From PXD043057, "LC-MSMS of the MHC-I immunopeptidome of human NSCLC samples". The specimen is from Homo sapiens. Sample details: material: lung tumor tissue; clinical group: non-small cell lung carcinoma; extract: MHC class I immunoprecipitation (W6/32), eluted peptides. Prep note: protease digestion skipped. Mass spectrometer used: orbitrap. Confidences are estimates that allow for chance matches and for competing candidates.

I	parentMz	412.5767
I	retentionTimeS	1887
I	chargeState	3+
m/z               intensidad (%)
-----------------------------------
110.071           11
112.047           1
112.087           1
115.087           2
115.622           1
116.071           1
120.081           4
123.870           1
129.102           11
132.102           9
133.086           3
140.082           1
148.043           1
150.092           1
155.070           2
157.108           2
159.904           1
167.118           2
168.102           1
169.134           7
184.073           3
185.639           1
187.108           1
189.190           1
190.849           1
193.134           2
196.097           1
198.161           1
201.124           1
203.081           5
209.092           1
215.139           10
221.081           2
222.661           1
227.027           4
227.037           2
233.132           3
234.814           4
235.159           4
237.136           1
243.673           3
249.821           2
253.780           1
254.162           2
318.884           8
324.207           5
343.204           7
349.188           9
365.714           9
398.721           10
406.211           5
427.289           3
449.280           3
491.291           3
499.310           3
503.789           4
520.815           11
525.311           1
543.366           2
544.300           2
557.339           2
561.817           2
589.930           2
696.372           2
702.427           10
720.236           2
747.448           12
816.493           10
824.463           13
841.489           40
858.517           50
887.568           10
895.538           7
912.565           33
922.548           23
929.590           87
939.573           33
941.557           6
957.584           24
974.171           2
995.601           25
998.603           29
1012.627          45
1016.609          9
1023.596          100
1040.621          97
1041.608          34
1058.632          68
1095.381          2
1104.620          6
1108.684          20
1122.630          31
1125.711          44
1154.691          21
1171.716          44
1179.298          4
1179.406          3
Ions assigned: {"132.102": "y1", "157.108": "b2++", "235.159": "b3++", "365.714": "b5++", "858.517": "b6", "957.584": "b7", "1104.620": "b8", "215.139": "y2-CH4SO", "841.489": "b6-NH3", "939.573": "b7-H2O", "1040.621": "b8-CH4SO", "544.300": "b8-NH3++", "929.590": "a7", "112.087": "imm(R-NH3)", "120.081": "imm(F)"}
Likeliest peptide: RRRNFKVM[Oxidation]I
Conf.: 99%
Modified residues: oxidation on M8; Monoisotopic mass: 1234.7081 Da; Mass error: +0.2 ppm; Explained intensity: 33%; From protein: Caveolae-associated protein 1 (CAVIN1, Q6NZI2); Organism: Homo sapiens; Neutral mass: 1234.708 Da; Order not shown by the fragments: N4-F5